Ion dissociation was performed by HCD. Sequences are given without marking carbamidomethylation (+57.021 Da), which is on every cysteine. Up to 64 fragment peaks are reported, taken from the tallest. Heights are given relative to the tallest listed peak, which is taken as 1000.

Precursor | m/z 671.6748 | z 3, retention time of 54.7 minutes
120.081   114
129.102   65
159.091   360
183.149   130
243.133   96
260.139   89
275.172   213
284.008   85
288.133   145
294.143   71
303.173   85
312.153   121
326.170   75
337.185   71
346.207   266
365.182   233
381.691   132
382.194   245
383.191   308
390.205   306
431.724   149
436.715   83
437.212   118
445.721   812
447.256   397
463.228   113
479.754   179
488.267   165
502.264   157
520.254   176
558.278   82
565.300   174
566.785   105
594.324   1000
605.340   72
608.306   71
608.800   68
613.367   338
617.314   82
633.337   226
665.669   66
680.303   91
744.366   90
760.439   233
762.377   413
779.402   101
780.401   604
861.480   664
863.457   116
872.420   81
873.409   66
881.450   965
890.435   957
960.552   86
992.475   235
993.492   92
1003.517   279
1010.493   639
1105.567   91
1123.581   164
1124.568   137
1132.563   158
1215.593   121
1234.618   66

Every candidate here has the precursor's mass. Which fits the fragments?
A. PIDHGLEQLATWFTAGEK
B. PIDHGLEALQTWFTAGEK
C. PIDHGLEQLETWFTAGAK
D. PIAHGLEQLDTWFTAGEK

The peptide is PIDHGLEQLETWFTAGAK (C).

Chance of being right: 0.99
Peaks accounted for: 275.172 (y(3)) | 346.207 (y(4)) | 447.256 (y(5)) | 594.324 (y(6)) | 780.401 (y(7)) | 881.450 (y(8)) | 1010.493 (y(9)) | 1123.581 (y(10)) | 326.170 (b(3)) | 463.228 (b(4)) | 520.254 (b(5)) | 633.337 (b(6)) | 762.377 (b(7)) | 381.691 (b(7)^2) | 890.435 (b(8)) | 445.721 (b(8)^2) | 1003.517 (b(9)) | 502.264 (b(9)^2) | 1132.563 (b(10)) | 566.785 (b(10)^2) | 617.314 (b(11)^2) | 129.102 (y(1)-18) | 382.194 (y(7)-17^2) | 992.475 (y(9)-18) | 1105.567 (y(10)-18) | 1234.618 (y(11)-17) | 744.366 (b(7)-18) | 872.420 (b(8)-18) | 873.409 (b(8)-17) | 436.715 (b(8)-18^2) | 437.212 (b(8)-17^2) | 558.278 (b(10)-17^2) | 1215.593 (b(11)-18) | 608.306 (b(11)-18^2) | 608.800 (b(11)-17^2) | 183.149 (a(2)) | 605.340 (a(6)) | 665.669 (precursor-18^3) | 243.133 (internal LE) | 260.139 (internal TW-28) | 288.133 (internal TW) | 120.081 (immonium F) | 159.091 (immonium W)